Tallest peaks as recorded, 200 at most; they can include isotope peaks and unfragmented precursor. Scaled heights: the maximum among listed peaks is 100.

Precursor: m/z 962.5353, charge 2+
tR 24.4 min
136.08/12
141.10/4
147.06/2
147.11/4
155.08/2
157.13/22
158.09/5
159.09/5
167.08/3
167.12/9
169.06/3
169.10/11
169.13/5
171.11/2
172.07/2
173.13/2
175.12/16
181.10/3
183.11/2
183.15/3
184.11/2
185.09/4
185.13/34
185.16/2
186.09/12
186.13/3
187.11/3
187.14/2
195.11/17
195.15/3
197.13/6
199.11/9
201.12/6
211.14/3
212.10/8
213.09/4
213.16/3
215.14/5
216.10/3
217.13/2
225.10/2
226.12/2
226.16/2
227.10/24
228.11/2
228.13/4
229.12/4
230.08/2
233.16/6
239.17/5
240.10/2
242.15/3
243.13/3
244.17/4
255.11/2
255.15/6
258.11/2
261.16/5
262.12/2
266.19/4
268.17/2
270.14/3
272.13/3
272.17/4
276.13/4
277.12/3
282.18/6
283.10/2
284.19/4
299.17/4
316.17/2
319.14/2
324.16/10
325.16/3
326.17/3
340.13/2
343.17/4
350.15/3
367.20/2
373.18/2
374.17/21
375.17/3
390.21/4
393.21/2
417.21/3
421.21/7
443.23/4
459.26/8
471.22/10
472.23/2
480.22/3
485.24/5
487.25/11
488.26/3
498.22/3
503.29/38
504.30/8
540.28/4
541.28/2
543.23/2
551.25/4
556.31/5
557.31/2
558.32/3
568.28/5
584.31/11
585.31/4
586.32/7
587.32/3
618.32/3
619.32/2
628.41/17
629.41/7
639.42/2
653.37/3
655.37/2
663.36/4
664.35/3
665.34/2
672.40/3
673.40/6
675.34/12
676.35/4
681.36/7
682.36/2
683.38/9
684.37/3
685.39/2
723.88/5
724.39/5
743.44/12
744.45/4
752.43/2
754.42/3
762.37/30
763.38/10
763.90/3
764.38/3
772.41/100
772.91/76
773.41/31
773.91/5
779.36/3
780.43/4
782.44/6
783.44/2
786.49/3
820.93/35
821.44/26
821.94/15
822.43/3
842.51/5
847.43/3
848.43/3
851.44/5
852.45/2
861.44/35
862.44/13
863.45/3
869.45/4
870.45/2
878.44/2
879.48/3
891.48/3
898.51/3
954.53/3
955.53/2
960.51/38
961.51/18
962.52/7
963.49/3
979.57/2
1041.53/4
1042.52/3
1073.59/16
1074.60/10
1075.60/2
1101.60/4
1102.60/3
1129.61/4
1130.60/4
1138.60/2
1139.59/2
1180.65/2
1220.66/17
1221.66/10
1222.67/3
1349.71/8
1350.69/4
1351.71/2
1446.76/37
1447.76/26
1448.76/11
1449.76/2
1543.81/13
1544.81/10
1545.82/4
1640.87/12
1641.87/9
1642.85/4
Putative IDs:
- ALVPPPEFIVVSGDLTNR	99%
Calculated mass: 1923.0466 Da
Explained intensity: 72%
Bonds covered: 15 of 17
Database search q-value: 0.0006
Order not fixed by the main ion series: A1-L2, T16-N17
Peak annotations:
- 157.13: a(2)
- 158.09: y(1)-17
- 167.12: b(2)-18
- 169.10: internal VS-18
- 169.13: internal VP-28
- 175.12: y(1)
- 185.13: b(2)
- 185.16: internal LV-28
- 186.13: b(2) isotope
- 187.11: internal VS
- 187.14: internal LT-28
- 195.11: internal PP
- 197.13: internal VP
- 199.11: internal PE-28
- 201.12: internal DL-28
- 213.16: internal LV
- 215.14: internal LT
- 216.10: internal TN
- 227.10: internal PE
- 228.11: internal PE isotope
- 229.12: internal DL
- 233.16: internal FI-28
- 261.16: internal FI
- 266.19: b(3)-18
- 272.13: y(2)-17
- 277.12: internal EF
- 284.19: b(3)
- 324.16: internal PPE
- 373.18: y(3)-17
- 374.17: internal PEF
- 390.21: y(3)
- 421.21: internal PPPE
- 471.22: internal PPEF
- 472.23: internal PPEF isotope
- 487.25: internal PEFI
- 488.26: internal PEFI isotope
- 503.29: y(4)
- 504.30: y(4) isotope
- 568.28: internal PPPEF
- 584.31: internal PPEFI
- 585.31: internal PPEFI isotope
- 586.32: internal PEFIV
- 587.32: internal PEFIV isotope
- 618.32: y(5)
- 675.34: y(6)
- 676.35: y(6) isotope
- 681.36: internal PPPEFI
- 682.36: internal PPPEFI isotope
- 683.38: internal PPEFIV
- 685.39: internal PEFIVV
- 723.88: y(13)^2+
- 724.39: y(13)^2+ isotope
- 762.37: y(7)
- 763.38: y(7) isotope
- 763.90: y(14)-17^2+
- 764.38: y(7) 2nd isotope
- 772.41: y(14)^2+
- 772.91: y(14)^2+ isotope
- 773.41: y(14)^2+ 2nd isotope
- 773.91: y(14)^2+ 3rd isotope
- 820.93: y(15)^2+
- 821.44: y(15)^2+ isotope
- 821.94: y(15)^2+ 2nd isotope
- 822.43: y(15)^2+ 3rd isotope
- 861.44: y(8)
- 862.44: y(8) isotope
- 863.45: y(8) 2nd isotope
- 960.51: y(9)
- 961.51: y(9) isotope
- 962.52: y(9) 2nd isotope
- 1073.59: y(10)
- 1074.60: y(10) isotope
- 1075.60: y(10) 2nd isotope
- 1220.66: y(11)
- 1221.66: y(11) isotope
- 1222.67: y(11) 2nd isotope
- 1349.71: y(12)
- 1446.76: y(13)
- 1447.76: y(13) isotope
- 1448.76: y(13) 2nd isotope
- 1449.76: y(13) 3rd isotope
- 1543.81: y(14)
- 1544.81: y(14) isotope
- 1545.82: y(14) 2nd isotope
- 1640.87: y(15)
- 1641.87: y(15) isotope

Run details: Digestion was done with trypsin. Data were collected with HCD fragmentation on Q Exactive.